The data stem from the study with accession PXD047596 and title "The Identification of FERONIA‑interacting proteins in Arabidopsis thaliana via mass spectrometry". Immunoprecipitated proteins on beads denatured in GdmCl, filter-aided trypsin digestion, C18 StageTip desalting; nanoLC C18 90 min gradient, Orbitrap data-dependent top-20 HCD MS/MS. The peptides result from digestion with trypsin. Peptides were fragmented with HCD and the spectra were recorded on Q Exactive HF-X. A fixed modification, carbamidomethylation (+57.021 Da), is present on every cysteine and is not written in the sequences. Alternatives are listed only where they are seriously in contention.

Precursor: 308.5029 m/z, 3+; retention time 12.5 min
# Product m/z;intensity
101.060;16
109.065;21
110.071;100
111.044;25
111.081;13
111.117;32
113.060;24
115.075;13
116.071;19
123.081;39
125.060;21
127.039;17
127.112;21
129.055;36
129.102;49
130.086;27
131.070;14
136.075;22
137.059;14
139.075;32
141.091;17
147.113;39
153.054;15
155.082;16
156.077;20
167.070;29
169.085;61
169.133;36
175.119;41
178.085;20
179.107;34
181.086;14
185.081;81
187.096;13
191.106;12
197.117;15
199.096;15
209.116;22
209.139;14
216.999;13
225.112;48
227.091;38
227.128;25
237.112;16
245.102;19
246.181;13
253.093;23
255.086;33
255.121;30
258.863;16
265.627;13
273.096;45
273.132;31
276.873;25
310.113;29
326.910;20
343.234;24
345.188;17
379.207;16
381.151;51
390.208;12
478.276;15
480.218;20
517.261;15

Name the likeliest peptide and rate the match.
DHGAVTPVK
Est. probability: 0.99

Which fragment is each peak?
147.113	y1
246.181	y2
343.234	y3
253.093	b2
310.113	b3
381.151	b4
480.218	b5
129.102	y1-18
130.086	y1-17
110.071	imm. H